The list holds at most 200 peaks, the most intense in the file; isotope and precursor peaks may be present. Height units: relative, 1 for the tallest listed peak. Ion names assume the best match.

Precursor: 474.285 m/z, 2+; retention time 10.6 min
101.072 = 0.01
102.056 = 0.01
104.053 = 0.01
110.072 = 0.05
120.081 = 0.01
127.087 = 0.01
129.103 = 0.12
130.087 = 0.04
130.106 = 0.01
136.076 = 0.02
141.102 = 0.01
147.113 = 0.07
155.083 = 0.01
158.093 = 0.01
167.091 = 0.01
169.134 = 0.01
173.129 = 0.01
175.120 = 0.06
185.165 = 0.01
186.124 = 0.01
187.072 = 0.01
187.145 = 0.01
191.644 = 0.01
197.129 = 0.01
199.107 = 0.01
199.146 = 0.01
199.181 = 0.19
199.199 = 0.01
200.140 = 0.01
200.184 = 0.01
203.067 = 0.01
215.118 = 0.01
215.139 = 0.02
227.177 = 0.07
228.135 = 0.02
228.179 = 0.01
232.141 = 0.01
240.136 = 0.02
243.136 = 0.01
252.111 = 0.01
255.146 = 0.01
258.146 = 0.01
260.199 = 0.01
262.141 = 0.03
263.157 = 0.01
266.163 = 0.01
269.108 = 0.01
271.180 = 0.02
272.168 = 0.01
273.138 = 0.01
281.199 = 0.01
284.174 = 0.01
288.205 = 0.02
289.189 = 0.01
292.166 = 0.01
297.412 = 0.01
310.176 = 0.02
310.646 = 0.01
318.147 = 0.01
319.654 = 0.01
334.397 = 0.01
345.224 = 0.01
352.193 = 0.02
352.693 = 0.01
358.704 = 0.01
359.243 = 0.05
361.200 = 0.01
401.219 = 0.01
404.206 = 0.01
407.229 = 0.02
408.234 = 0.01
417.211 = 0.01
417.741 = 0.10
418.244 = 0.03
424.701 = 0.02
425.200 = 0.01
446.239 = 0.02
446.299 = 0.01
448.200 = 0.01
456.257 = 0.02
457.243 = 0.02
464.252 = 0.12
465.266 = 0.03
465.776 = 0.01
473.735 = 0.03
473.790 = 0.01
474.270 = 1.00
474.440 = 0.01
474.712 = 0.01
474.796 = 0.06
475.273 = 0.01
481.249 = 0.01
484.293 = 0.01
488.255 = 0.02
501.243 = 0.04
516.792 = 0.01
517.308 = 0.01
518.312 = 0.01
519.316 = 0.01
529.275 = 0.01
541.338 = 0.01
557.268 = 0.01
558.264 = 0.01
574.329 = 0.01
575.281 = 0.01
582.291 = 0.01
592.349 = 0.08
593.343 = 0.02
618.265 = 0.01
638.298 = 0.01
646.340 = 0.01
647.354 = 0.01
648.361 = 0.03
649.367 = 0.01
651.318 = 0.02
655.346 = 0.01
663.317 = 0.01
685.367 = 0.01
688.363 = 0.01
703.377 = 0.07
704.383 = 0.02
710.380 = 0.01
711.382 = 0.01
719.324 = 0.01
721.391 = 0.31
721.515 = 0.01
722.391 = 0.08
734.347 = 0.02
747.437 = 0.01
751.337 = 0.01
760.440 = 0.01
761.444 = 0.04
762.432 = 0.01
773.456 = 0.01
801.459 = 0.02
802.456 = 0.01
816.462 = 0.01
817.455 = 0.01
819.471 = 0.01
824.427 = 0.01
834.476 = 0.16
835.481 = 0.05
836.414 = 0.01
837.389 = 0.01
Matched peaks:
y1	147.11
y2	310.18
y3	407.23
y4	464.25
y5	592.35
y6	721.39
y6^2	361.20
y7	834.48
y7^2	417.74
b2	227.18
b5	541.34
b7	801.46
y1-H2O	129.10
y1-NH3	130.09
y2-H2O	292.17
y4-H2O	446.24
y6-H2O	703.38
y6-H2O^2	352.19
y7-H2O	816.46
y7-NH3	817.46
a2	199.18
a7	773.46
int(GP-CO)	127.09
int(GP)	155.08
int(KG)	186.12
int(LE-CO)	215.14
int(EK-H2O)	240.14
int(LE)	243.14
int(EK)	258.15
int(GPY)	318.15
imm E	102.06
imm Y	136.08
y1-H2O 13C	130.11
a2 13C	200.18
b2 13C	228.18
y6-H2O^2 13C	352.69
y3 13C	408.23
y7^2 13C	418.24
y6-H2O 13C	704.38
y6 13C	722.39
b7 13C	802.46
y7 13C	835.48
Top candidate: LLEKGPYK (almost certain, 99%)
PTMs: none
Theoretical neutral mass: 946.5488 Da
Bond coverage: 7 of 7
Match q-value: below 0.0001
Protein match: Xanthine-guanine phosphoribosyltransferase (gpt, Q72D63)
Position in protein: 29-36
Protein's organism: Nitratidesulfovibrio vulgaris
Neutral mass: 946.555 Da

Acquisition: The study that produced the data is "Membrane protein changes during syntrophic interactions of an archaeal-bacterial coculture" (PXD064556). The study's record names Nitratidesulfovibrio vulgaris str. Hildenborough and Methanococcus maripaludis S2. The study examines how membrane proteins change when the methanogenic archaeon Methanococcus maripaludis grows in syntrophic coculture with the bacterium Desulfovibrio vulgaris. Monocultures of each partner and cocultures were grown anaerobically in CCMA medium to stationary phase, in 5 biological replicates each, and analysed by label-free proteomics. Experimental condition: material: whole cells; medium: CCMA medium, anaerobic, 37 °C; time: stationary phase. Protease: trypsin. Run on Orbitrap Exploris 480, fragmented with HCD.